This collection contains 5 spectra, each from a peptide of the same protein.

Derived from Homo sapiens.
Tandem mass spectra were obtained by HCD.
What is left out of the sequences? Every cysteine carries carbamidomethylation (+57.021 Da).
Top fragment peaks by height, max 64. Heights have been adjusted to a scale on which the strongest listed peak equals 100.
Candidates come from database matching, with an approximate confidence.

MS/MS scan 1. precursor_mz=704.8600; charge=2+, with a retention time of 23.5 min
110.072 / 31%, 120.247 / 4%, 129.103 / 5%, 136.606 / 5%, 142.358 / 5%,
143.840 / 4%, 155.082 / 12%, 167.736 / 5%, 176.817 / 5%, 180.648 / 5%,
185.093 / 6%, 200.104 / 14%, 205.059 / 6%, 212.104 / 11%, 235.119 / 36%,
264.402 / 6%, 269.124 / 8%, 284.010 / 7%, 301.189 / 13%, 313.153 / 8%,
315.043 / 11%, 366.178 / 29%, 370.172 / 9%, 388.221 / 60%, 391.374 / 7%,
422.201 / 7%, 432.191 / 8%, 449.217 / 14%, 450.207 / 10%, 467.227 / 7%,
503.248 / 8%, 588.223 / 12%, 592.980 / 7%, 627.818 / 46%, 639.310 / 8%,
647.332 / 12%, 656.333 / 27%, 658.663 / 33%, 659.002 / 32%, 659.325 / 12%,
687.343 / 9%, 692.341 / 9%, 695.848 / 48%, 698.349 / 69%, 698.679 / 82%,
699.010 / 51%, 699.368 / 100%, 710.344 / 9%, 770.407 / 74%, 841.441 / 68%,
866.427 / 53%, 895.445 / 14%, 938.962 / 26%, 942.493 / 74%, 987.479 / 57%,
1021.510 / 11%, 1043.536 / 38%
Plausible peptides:
1) PGPNTTAAPVDSGPK (confidence 99%)
Ions assigned: y1-H2O 129.103, b2 155.082, int PN 212.104, int GPN 269.124, y3 301.189, int PNT 313.153, b4 366.178, int GPNT 370.172, y4 388.221, b5-H2O 449.217, b5 467.227, y5 503.248, y13++ 627.818, b7 639.310, y14-H2O++ 647.332, y14++ 656.333, b8-H2O 692.341, prec-H2O++ 695.848, y7 699.368, b8 710.344, y8 770.407, y9 841.441, y10 942.493, b11 1021.510, y11 1043.536

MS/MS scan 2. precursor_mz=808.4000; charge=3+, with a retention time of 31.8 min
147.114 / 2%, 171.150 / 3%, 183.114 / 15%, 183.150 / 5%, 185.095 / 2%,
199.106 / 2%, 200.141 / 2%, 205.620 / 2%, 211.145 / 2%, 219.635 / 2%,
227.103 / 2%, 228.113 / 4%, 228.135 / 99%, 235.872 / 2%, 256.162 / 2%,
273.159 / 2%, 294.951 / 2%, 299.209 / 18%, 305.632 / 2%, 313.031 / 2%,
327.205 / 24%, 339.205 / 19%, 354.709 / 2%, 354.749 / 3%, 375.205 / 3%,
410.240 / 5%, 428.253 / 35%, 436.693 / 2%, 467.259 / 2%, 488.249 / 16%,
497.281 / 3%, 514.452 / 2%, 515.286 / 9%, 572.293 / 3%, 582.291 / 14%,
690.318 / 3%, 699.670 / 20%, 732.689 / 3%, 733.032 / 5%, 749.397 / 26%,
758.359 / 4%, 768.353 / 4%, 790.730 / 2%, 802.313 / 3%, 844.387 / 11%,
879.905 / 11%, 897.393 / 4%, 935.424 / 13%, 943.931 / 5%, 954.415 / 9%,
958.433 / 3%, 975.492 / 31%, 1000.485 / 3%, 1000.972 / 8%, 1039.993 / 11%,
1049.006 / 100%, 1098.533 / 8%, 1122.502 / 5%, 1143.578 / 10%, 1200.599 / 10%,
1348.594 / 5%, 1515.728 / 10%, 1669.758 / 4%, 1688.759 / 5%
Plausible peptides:
1) GAVVPLQAGDGEEGPAPEPHSPPSK (confidence 99%)
Ions assigned: y1 147.114, int PL-CO 183.150, a3 200.141, int PL 211.145, int PE 227.103, b3 228.135, a4 299.209, b4 327.205, int PLQ 339.205, y7++ 375.205, y4-H2O 410.240, y4 428.253, y9++ 488.249, y5-H2O 497.281, y5 515.286, y11++ 572.293, int PLQAGD 582.291, y7 749.397, y15++ 758.359, y17++ 844.387, y18++ 879.905, y19-NH3++ 935.424, y19++ 943.931, y9 975.492, y20++ 1000.485, y21-H2O++ 1039.993, y21++ 1049.006, y22++ 1098.533, y11 1143.578, y12 1200.599, y15 1515.728, y17-H2O 1669.758

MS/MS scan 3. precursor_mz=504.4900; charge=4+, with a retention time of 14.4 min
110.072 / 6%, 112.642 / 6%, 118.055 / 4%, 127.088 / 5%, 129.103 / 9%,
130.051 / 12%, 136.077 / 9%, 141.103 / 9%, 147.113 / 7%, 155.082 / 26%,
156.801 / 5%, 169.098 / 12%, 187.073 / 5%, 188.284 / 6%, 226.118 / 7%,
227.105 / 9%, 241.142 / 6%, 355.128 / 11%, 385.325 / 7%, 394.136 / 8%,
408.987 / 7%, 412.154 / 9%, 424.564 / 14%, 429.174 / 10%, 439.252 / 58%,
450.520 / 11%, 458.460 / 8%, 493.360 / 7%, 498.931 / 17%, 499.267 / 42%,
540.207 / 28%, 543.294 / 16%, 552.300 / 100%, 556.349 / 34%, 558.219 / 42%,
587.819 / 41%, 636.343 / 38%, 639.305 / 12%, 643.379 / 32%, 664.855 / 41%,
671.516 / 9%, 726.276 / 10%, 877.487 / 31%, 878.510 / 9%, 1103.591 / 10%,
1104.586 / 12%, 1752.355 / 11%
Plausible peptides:
1) QAGDGEEGPAPEPHSPPSKK (confidence 90%)
Ions assigned: imm(H) 110.072, int GP-CO 127.088, y1-H2O 129.103, int PA-CO 141.103, y1 147.113, int GP 155.082, int PA 169.098, int GE 187.073, int GPA 226.118, int PE 227.105, b4-NH3 355.128, b5-NH3 412.154, y12+++ 424.564, b5 429.174, y8++ 439.252, b6-H2O 540.207, y10-H2O++ 543.294, y10++ 552.300, y5 556.349, b6 558.219, y11++ 587.819, y12++ 636.343, y6 643.379, y13++ 664.855, b8-H2O 726.276, y8 877.487, y10 1103.591, y10 13C 1104.586

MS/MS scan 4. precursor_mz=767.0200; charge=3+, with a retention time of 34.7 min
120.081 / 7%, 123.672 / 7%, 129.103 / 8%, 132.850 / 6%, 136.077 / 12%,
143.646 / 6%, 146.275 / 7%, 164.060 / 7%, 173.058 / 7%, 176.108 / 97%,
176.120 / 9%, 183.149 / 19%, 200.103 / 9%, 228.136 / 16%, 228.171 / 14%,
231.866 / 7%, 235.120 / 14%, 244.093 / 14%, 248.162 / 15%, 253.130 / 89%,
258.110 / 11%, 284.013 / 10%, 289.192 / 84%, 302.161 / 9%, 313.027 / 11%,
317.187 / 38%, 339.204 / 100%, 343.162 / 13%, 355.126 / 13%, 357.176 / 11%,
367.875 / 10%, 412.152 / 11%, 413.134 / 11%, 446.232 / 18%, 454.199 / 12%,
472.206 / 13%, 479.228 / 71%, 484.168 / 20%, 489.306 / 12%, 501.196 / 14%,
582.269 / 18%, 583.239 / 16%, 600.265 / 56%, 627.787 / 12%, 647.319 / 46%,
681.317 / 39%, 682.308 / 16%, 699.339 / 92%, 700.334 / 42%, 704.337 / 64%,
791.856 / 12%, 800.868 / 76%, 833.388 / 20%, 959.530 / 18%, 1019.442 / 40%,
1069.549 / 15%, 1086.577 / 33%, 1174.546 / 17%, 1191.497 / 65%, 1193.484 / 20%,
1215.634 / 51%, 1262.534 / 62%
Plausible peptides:
1) QEN[Deamidated]GAVVPLQAGDGEEGPAPEPH (confidence 98%)
Ions assigned: int N[Deamidated]G 173.058, int QA 200.103, int GAV 228.136, y2-H2O 235.120, int N[Deamidated]GA 244.093, y2 253.130, b2 258.110, int PLQ 339.204, int N[Deamidated]GAV 343.162, b3-H2O 355.126, b4-H2O 412.152, b4-NH3 413.134, y4 479.228, b5-NH3 484.168, b5 501.196, b6-NH3 583.239, b6 600.265, y6 647.319, b7-H2O 681.317, b7-NH3 682.308, b7 699.339, y7 704.337, y16-H2O++ 791.856, y16++ 800.868, y8 833.388, y10 1019.442, y12 1191.497, y13 1262.534

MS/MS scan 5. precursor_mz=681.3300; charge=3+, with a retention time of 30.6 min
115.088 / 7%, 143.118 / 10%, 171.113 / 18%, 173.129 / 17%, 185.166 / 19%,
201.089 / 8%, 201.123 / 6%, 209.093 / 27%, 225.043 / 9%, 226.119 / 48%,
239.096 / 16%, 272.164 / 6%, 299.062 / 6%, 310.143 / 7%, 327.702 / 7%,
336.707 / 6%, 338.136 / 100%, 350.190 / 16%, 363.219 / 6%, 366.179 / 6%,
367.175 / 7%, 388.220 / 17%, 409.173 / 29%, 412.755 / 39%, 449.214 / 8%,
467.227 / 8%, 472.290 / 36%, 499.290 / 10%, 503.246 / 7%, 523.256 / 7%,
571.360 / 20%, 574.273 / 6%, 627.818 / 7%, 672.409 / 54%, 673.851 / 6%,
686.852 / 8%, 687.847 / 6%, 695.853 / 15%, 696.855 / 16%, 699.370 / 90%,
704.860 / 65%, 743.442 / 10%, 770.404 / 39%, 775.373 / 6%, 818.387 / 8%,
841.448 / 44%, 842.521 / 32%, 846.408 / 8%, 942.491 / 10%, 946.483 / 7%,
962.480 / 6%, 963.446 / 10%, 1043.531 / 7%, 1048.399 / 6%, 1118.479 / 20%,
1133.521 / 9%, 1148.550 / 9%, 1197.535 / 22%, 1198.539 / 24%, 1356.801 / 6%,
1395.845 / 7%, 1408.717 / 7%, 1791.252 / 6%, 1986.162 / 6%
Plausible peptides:
1) [Gln->pyro-Glu]-QPEAPQPGPNTTAAPVDSGPK (confidence 90%)
Ions assigned: int EA 201.089, b2 209.093, int PQ 226.119, a3 310.143, b3 338.136, y7++ 350.190, int PGPN 366.179, y4 388.220, b4 409.173, int PGPNT 467.227, y5 503.246, int PEAPQ 523.256, y13++ 627.818, y15-H2O++ 695.853, y7 699.370, y15++ 704.860, y8 770.404, y9 841.448, y10 942.491, y11 1043.531, y15 1408.717

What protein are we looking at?
Proline-rich transmembrane protein 2 (PRRT2, Q7Z6L0).

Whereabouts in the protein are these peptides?
QPEAPQPGPNTTAAPVDSGPK (44-64), PGPNTTAAPVDSGPK (50-64), QENGAVVPLQAGDGEEGPAPEPH (179-201), GAVVPLQAGDGEEGPAPEPHSPPSK (182-206), QAGDGEEGPAPEPHSPPSKK (188-207).

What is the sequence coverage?
Sequence coverage: 50/340 residues, 15%.